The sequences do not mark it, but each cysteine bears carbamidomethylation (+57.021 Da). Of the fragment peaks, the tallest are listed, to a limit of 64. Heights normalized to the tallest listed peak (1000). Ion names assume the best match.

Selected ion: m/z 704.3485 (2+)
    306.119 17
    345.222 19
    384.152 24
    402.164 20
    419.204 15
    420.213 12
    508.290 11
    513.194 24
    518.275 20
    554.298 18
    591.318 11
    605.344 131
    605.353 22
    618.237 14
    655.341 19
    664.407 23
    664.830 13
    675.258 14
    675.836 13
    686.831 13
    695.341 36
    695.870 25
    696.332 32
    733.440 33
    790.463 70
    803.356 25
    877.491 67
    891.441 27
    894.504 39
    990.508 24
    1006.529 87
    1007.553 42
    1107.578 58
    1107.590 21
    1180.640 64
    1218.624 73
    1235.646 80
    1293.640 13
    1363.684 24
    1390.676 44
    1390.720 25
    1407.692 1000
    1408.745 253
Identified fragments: 877.491 (y7) | 1006.529 (y8 +E) | 1107.578 (y9 +T) | 554.298 (y9++) | 1293.640 (y11 +GE) | 402.164 (b4) | 1218.624 (y10-H2O) | 384.152 (b4-H2O) | 513.194 (b5-H2O) | 695.341 (parent-H2O++) | 1407.692 (parent)
Best hit: NGETEFINIQDK [probable]
Modified residues: none
Elemental formula: C60H94N16O23
Theoretical neutral mass: 1406.6678 Da
Share of listed intensity explained: 54%
Bond coverage: 4 of 11
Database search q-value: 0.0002
Protein: T9SS C-terminal target domain-containing protein (D1631_16285, A0A3M7TL38)
Protein's organism: Chryseobacterium nematophagum
Measured neutral mass: 1406.682 Da
Order not shown by the fragments: G2-E3, F6-K12

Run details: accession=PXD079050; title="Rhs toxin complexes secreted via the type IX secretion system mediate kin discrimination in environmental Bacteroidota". The sample is from Chryseobacterium nematophagum. Recorded for this sample: material: culture supernatant (secreted proteins); genotype: wild type; time: overnight culture; extract: TCA precipitation. Digest: trypsin. MS used: timsTOF HT.